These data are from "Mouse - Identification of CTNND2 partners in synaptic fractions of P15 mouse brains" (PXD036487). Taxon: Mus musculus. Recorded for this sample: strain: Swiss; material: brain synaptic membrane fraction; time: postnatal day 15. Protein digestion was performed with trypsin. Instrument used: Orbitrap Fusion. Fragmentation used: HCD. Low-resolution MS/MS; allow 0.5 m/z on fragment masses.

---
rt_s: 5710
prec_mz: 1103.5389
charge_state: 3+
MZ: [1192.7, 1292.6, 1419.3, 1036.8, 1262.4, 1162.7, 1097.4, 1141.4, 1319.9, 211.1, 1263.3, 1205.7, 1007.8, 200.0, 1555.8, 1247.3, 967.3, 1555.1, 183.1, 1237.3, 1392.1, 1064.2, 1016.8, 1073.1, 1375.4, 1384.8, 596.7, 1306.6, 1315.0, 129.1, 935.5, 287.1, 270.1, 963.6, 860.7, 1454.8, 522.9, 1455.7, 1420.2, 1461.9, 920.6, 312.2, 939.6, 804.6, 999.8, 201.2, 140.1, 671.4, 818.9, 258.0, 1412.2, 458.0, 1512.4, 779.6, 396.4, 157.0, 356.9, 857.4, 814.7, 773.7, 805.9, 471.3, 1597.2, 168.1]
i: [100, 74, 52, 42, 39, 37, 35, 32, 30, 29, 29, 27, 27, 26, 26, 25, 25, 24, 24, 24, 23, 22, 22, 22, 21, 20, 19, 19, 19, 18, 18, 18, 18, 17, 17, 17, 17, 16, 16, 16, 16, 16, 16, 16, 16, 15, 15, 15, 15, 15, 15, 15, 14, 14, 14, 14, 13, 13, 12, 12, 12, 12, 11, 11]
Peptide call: AQSLAAEIDTASRDELMEALKEQEEINFR at M+1
ID confidence: 0.35
Peak annotations:
157.0: y_1-18
183.1: b_2-17
200.0: b_2
270.1: b_3-17
287.1: b_3
471.3: b_5
596.7: y_9^2
671.4: b_7
779.6: b_15^2
818.9: y_13^2
920.6: b_25^3
935.5: y_7
1036.8: y_27^3
1097.4: prec-18^3
1141.4: b_12-17
1192.7: y_9
1262.4: y_21^2
1306.6: b_24-18^2
1419.3: y_24^2
1454.8: y_25^2
1555.1: y_27^2